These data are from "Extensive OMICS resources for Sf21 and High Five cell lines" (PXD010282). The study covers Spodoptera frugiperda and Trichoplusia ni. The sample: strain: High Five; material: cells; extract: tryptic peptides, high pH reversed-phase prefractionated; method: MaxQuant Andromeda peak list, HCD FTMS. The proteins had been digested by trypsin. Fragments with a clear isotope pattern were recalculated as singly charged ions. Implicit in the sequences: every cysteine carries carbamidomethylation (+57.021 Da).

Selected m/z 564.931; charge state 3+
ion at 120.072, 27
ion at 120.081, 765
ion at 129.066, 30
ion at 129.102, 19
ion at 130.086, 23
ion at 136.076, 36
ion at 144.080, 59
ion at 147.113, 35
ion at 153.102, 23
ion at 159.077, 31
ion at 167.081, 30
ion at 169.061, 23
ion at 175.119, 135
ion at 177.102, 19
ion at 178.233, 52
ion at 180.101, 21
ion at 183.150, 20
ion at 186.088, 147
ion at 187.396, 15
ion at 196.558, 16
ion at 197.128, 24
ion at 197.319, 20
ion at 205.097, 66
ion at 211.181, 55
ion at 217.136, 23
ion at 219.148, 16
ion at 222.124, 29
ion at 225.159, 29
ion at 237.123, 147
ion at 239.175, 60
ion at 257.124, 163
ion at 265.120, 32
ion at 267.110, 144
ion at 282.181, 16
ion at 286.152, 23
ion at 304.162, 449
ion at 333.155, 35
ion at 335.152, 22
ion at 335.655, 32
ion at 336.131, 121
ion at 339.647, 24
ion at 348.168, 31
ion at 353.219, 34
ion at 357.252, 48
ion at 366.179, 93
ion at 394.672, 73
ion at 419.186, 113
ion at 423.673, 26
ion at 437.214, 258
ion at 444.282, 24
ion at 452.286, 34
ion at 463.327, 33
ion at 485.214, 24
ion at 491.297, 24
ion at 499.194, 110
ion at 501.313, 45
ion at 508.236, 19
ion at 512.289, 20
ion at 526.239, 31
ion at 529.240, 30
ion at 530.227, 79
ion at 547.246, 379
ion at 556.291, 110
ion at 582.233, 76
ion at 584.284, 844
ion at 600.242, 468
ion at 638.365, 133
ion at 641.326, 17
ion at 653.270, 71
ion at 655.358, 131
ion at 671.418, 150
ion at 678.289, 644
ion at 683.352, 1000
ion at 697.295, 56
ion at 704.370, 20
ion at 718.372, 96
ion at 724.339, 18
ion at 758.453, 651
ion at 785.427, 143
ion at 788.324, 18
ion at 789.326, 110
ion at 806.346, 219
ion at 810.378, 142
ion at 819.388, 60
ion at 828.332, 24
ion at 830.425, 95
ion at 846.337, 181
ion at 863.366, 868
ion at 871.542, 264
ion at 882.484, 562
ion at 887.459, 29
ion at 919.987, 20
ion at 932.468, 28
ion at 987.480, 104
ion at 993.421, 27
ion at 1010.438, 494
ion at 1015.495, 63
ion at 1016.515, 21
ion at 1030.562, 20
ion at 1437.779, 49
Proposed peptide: HEVAFVFGQMQDER
ID confidence: 99%
Mods: none | Elemental formula: C74H109N21O23S | Theoretical neutral mass: 1691.7726 Da | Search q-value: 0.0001 | Measured neutral mass: 1691.771 Da
Fragment matches: 120.081 is imm. F | 175.119 is y1 | 177.102 is internal-FG-CO | 186.088 is internal-GQ | 205.097 is internal-FG | 265.120 is y4-H2O 2+ | 267.110 is b2 | 286.152 is y2-H2O | 304.162 is y2 | 333.155 is internal-FGQ | 339.647 is y5 2+ | 348.168 is b3-H2O | 366.179 is b3 | 394.672 is y6-H2O 2+ | 419.186 is y3 | 423.673 is y7-NH3 2+ | 437.214 is b4 | 529.240 is y4-H2O | 530.227 is y4-NH3 | 547.246 is y4 | 556.291 is a5 | 584.284 is b5 | 655.358 is a6 | 678.289 is y5 | 683.352 is b6 | 789.326 is y6-NH3 | 806.346 is y6 | 830.425 is b7 | 846.337 is y7-NH3 | 863.366 is y7 | 993.421 is y8-NH3 | 1010.438 is y8 | 1015.495 is b9